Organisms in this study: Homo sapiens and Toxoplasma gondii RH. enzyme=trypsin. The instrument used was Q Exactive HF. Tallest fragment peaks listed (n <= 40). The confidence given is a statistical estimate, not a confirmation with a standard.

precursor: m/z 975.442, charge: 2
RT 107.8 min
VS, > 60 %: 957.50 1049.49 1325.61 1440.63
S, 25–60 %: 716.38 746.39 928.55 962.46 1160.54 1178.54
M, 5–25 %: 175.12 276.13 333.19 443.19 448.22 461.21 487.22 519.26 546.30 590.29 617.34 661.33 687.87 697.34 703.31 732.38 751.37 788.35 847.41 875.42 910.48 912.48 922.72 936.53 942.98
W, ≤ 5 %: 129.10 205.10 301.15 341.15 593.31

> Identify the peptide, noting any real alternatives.
GFAYADFESSEEASAAAAR (prob. 90%)

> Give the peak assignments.
y11 1049.49 | y13 1325.61 | y14 1440.63 | y12 1178.54 | y12-H2O 1160.54 | y10 962.46 | y8 746.39 | y9 875.42 | y7 617.34 | y6 546.30 | y1 175.12 | b3 276.13 | b2 205.10 | internal ASAA 301.15

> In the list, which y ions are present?
y1, y6, y7, y8, y9, y10, y11, y12, y13 and y14.

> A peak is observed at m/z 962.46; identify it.
m/z 962.46 is y10: the last 10 residues (SEEASAAAAR), charge 1+.

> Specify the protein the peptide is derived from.
Poly(A) binding protein, putative (BN1205_085330, V4ZJH2, Toxoplasma gondii), residues 1659 to 1677.